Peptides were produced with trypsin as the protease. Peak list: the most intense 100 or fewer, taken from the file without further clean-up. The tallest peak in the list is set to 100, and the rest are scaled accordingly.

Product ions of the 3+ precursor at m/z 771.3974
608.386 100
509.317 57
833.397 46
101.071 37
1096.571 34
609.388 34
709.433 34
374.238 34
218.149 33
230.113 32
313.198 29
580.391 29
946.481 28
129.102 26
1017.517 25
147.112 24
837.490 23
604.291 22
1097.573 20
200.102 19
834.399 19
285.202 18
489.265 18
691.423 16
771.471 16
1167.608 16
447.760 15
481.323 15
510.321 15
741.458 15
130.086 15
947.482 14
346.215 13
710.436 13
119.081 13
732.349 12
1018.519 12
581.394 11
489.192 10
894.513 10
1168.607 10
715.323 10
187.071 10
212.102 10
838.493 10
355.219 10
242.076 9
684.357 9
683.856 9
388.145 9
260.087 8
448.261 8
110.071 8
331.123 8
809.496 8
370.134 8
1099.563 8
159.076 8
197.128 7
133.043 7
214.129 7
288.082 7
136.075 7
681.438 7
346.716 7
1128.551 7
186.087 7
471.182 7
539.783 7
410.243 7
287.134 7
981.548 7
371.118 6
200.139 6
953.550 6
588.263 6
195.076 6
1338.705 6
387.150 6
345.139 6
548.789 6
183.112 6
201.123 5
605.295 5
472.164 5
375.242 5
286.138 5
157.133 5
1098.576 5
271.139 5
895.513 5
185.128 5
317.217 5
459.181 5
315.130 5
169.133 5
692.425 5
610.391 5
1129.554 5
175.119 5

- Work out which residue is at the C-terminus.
  K, that is, lysine.

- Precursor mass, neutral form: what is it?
  (m/z − 1.00728) × 3 = 2311.170 Da.

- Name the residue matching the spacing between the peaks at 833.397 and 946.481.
  The observed gap, 113.084, agrees with the residue mass of leucine or isoleucine (L/I), 113.084.

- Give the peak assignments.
  101.071 -> imm Q; 129.102 -> y1-H2O; 130.086 -> y1-NH3; 147.112 -> y1; 157.133 -> internal AL-CO; 159.076 -> internal DA-CO; 169.133 -> internal VP-CO; 185.128 -> internal AL; 186.087 -> internal QG; 187.071 -> internal DA; 197.128 -> internal VP; 200.102 -> internal AQ; 200.139 -> y2-H2O; 201.123 -> y2-NH3; 212.102 -> internal TQ-H2O; 214.129 -> b1; 218.149 -> y2; 230.113 -> internal TQ; 242.076 -> internal GSD-H2O; 260.087 -> internal GSD; 271.139 -> internal AQA; 285.202 -> a2; 287.134 -> internal TQG; 288.082 -> internal DDG; 313.198 -> b2; 315.130 -> internal DAQ; 317.217 -> y3; 331.123 -> internal GSDA; 345.139 -> internal TQD; 346.215 -> b6-H2O 2+; 346.716 -> b6-H2O 2+ isotope; 355.219 -> b6 2+; 374.238 -> y4; 375.242 -> y4 isotope; 387.150 -> internal DDGV; 388.145 -> internal QGSD; 447.760 -> b8 2+; 448.261 -> b8 2+ isotope; 481.323 -> a4; 489.265 -> y5; 509.317 -> b4; 510.321 -> b4 isotope; 539.783 -> b10-H2O 2+; 548.789 -> b10 2+; 580.391 -> a5; 581.394 -> a5 isotope; 604.291 -> y6; 605.295 -> y6 isotope; 608.386 -> b5; 609.388 -> b5 isotope; 610.391 -> b5 2nd isotope; 681.438 -> a6; 683.856 -> b13 2+; 684.357 -> b13 2+ isotope; 691.423 -> b6-H2O; 692.425 -> b6-H2O isotope; 709.433 -> b6; 710.436 -> b6 isotope; 715.323 -> y7-NH3; 732.349 -> y7; 809.496 -> a7; 833.397 -> y8; 834.399 -> y8 isotope; 837.490 -> b7; 838.493 -> b7 isotope; 894.513 -> b8; 895.513 -> b8 isotope; 946.481 -> y9; 947.482 -> y9 isotope; 953.550 -> a9; 981.548 -> b9; 1017.517 -> y10; 1018.519 -> y10 isotope; 1096.571 -> b10; 1097.573 -> b10 isotope; 1098.576 -> b10 2nd isotope; 1128.551 -> y11-NH3; 1129.554 -> y11-NH3 isotope; 1167.608 -> b11; 1168.607 -> b11 isotope

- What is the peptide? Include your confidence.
  [Carbamidomethyl]-RVPVVTQGSDAQALTQDDGVAK
Confidence: 0.85
Other contenders: something else (0.15)

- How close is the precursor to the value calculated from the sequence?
  That is an error of -2.8 ppm, since the calculated m/z is 771.3995.

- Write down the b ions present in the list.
  b1, b2, b4, b5, b6, b7, b8, b9, b10, b11 and b13.

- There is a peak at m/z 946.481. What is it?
  Peak at m/z 946.481, assigned y9: the last 9 residues (LTQDDGVAK), charge 1+.